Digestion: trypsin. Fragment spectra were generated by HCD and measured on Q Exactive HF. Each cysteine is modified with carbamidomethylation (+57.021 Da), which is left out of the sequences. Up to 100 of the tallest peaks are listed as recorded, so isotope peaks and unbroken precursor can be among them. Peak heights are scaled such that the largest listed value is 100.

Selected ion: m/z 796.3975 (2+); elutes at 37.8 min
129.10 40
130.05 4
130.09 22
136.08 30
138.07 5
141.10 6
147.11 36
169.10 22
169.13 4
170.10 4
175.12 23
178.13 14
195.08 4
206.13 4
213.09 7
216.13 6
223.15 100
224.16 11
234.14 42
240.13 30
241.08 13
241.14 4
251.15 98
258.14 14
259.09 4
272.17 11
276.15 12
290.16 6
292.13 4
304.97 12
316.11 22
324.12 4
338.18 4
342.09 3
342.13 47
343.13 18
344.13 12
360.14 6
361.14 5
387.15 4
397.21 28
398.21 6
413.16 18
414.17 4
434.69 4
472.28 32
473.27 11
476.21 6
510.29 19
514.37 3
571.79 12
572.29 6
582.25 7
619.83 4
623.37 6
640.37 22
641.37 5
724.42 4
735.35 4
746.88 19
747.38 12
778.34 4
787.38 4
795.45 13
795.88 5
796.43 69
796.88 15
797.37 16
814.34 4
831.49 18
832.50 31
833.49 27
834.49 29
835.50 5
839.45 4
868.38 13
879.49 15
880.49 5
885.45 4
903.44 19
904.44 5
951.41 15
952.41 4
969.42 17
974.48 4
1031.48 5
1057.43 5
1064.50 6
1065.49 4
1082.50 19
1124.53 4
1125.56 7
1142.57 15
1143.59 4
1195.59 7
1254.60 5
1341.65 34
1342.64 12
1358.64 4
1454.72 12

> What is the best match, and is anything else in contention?
  HLSEDSQATLLYSK, probability 99%

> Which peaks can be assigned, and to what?
129.10  y1-H2O+
130.09  y1-NH3+
136.08  imm. Y
147.11  y1+
216.13  y2-H2O+
223.15  a2+
224.16  a2+ M+1
234.14  y2+
251.15  b2+
338.18  b3+
397.21  y3+
398.21  y3+ M+1
434.69  b8++
476.21  b9-H2O++
510.29  y4+
582.25  b5+
623.37  y5+
724.42  y6+
787.38  precursor-H2O++
868.38  b8+
951.41  b9-H2O+
952.41  b9-H2O+ M+1
969.42  b9+
1064.50  b10-H2O+
1065.49  b10-H2O+ M+1
1082.50  b10+
1125.56  y10+
1195.59  b11+
1254.60  y11+
1341.65  y12+
1342.64  y12+ M+1
1358.64  b12+
1454.72  y13+

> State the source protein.
Biorientation of chromosomes in cell division protein 1-like 1 (Bod1l, E9Q6J5), residues 1362 to 1375.

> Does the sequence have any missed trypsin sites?
No.